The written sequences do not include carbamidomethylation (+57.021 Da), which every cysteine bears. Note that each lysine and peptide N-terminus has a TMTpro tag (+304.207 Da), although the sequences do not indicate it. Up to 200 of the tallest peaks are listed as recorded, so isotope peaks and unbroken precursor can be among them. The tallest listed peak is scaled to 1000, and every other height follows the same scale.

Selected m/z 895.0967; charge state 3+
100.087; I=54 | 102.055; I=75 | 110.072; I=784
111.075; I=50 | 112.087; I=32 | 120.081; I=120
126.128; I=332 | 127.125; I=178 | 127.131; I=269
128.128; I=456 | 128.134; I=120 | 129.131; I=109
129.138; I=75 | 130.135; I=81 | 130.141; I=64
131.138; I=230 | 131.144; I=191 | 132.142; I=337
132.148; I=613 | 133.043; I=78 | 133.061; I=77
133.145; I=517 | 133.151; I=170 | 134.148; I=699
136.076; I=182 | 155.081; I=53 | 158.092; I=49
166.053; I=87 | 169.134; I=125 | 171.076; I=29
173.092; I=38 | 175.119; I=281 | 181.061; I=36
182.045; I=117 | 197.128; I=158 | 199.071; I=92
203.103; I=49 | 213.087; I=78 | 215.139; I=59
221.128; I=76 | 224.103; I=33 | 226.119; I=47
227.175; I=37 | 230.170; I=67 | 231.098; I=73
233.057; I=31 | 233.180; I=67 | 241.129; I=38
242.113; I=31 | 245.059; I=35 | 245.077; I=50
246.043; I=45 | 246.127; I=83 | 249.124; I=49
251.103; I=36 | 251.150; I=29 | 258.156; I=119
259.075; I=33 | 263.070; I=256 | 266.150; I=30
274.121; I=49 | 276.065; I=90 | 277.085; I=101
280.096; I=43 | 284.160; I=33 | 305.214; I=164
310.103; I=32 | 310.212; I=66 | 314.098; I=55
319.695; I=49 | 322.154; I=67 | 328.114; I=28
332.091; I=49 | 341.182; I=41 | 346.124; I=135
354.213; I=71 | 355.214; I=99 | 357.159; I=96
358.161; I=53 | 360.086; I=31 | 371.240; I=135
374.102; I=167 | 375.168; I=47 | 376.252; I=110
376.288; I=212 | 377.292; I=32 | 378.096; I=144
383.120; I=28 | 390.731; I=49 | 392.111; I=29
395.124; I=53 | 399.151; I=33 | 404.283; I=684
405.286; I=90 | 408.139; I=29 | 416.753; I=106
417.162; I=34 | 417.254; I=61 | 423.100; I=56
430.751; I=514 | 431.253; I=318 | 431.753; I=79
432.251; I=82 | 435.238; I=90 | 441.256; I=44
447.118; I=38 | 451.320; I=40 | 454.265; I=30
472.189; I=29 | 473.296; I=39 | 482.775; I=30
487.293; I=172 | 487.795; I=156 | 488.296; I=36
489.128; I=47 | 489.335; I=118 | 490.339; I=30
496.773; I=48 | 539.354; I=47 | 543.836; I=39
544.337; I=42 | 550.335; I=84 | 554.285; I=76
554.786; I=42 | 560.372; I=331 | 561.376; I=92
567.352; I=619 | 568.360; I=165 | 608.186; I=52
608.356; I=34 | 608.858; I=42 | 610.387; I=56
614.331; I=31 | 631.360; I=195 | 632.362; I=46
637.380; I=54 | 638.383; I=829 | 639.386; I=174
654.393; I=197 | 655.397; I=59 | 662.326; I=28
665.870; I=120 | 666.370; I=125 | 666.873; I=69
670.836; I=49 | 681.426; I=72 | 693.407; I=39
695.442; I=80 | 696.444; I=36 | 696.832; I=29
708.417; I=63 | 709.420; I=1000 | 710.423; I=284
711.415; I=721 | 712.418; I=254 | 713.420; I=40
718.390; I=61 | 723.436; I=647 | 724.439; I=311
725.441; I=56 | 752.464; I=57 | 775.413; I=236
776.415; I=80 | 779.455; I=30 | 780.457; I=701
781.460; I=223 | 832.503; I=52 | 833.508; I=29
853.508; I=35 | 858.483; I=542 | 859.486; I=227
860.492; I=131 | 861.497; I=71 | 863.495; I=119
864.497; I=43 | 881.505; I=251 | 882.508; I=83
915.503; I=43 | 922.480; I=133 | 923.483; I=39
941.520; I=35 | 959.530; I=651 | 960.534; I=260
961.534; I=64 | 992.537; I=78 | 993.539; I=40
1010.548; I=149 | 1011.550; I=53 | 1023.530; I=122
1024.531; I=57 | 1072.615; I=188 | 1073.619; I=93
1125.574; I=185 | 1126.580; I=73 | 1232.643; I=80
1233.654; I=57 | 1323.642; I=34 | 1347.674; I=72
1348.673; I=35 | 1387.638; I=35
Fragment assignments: 175.119 y1 +R; 322.154 y2 +M[+15.9949]; 435.238 y3 +L; 631.360 y5 +PV; 718.390 y6 +S; 775.413 y7 +G; 922.480 y8 +F; 1023.530 y9 +T; 404.283 b1 +V; 638.383 b3 +YA; 709.420 b4 +A; 780.457 b5 +A; 881.505 b6 +T; 1010.548 b7 +E; 1125.574 b8 +D; 1387.638 b10 +M[+15.9949]D; 158.092 y1-17; 258.156 y2-64; 371.240 y3-64; 614.331 y5-17; 654.393 y6-64; 711.415 y7-64; 858.483 y8-64; 959.530 y9-64; 1072.615 y10-64; 1232.643 y11-64; 1347.674 y12-64; 863.495 b6-18; 992.537 b7-18; 1323.642 b10-64; 376.288 a1; 539.354 a2; 610.387 a3; 681.426 a4; 752.464 a5; 853.508 a6; 224.103 internal GSP-18; 242.113 internal GSP; 266.150 internal SPV-18; 284.160 internal SPV; 310.212 internal PVL; 328.114 internal TED-18; 341.182 internal GSPV; 346.124 internal TED; 357.159 internal CLT-18; 374.102 internal EDM[+15.9949]-18; 375.168 internal CLT; 378.096 internal DM[+15.9949]D; 392.111 internal EDM[+15.9949]; 417.162 internal ATED; 423.100 internal M[+15.9949]DC; 102.055 immonium E; 112.087 immonium R-17; 120.081 immonium F; 133.043 immonium C(cam); 136.076 immonium Y; 305.214 whole tag; 126.128 reporter; 127.125 reporter; 127.131 reporter; 128.128 reporter; 128.134 reporter; 129.131 reporter; 129.138 reporter; 130.135 reporter; 130.141 reporter; 131.138 reporter; 131.144 reporter; 132.142 reporter; 132.148 reporter; 133.145 reporter; 133.151 reporter; 134.148 reporter; 377.292 a1 M+1; 405.286 b1 M+1; 632.362 y5 M+1; 639.386 b3 M+1; 655.397 y6-64 M+1; 710.423 b4 M+1; 712.418 y7-64 M+1; 713.420 y7-64 M+2; 776.415 y7 M+1; 781.460 b5 M+1; 859.486 y8-64 M+1; 860.492 y8-64 M+2; 861.497 y8-64 M+3; 864.497 b6-18 M+1; 882.508 b6 M+1; 923.483 y8 M+1; 960.534 y9-64 M+1; 961.534 y9-64 M+2; 993.539 b7-18 M+1; 1011.550 b7 M+1; 1024.531 y9 M+1; 1073.619 y10-64 M+1; 1126.580 b8 M+1; 1233.654 y11-64 M+1; 1348.673 y12-64 M+1
Candidate peptides:
#1 VYAAATEDM[+15.9949]DCLTFGSPVLM[+15.9949]R (almost certain, 99%)
Elemental formula: C109[13C]7H184N26[15N]2O38S3 | Theoretical neutral mass: 2682.2664 Da | Precursor mass error: +0.7 ppm | Bonds covered: 16 of 20 | From protein: Flap endonuclease 1 (FEN1, P39748) | Protein positions: 172-192 | Organism: Homo sapiens | Residues whose order the peaks leave open: Y2-A3, M9-D10, C11-L12, P17-V18

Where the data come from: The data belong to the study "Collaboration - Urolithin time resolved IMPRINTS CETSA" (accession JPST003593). Taxonomy: Homo sapiens. HEK293 cells treated, heat-challenged (IMPRINTS-CETSA), soluble proteins digested, TMT16-labelled, pooled and fractionated offline; fractions analysed by LC-MS/MS on a Q Exactive. Experimental condition: strain: HEK293; material: cells; fraction: 8. Proteins were proteolysed with trypsin. Instrument: Q Exactive, HCD.